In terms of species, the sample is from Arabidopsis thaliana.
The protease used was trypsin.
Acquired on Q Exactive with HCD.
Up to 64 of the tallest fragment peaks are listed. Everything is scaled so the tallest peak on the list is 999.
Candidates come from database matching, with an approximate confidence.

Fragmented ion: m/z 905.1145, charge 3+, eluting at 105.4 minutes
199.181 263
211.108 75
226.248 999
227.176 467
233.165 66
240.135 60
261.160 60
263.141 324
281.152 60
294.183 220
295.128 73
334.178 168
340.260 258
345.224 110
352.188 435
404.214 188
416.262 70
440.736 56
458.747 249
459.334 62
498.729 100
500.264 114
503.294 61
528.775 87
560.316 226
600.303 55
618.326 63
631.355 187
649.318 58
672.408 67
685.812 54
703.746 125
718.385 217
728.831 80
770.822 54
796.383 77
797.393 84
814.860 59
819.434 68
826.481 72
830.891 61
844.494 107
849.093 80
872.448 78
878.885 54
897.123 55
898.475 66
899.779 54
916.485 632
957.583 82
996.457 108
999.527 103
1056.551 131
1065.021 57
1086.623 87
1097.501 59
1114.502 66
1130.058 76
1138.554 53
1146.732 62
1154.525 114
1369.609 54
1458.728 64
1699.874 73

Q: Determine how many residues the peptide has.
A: 29 amino acid residues.

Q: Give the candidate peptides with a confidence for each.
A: LILFGGATALEGNSGGTGT[Phospho]PTSAGSAGIR (very strong, 99%)

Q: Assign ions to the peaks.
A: a(2) = 199.181; b(2) = 227.176; int(LF-28) = 233.165; int(LF) = 261.160; b(3) = 340.260; y(3) = 345.224; y(4) = 416.262; y(10)^2 = 458.747; y(11)-98^2 = 500.264; y(5) = 503.294; y(12)-98^2 = 528.775; y(6) = 560.316; y(7) = 631.355; b(7) = 672.408; y(8) = 718.385; y(16)^2 = 728.831; y(9) = 819.434; b(9)-18 = 826.481; b(9) = 844.494; p-98^3 = 872.448; y(19)^2 = 878.885; y(10)-18 = 898.475; y(10) = 916.485; b(10) = 957.583; y(11)-98 = 999.527; y(12)-98 = 1056.551; y(25)-98^2 = 1065.021; b(11) = 1086.623; y(11) = 1097.501; y(26)-98^2 = 1138.554; y(12) = 1154.525; y(15) = 1369.609; b(19)-98 = 1699.874

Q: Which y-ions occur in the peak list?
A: y3, y4, y5, y6, y7, y8, y9, y10, y11, y12, y15, y16 and y19.

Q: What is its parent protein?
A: Serine/threonine-protein phosphatase BSL3 (BSL3, Q9SHS7), residues 118 to 146 (shared; other genes: 2).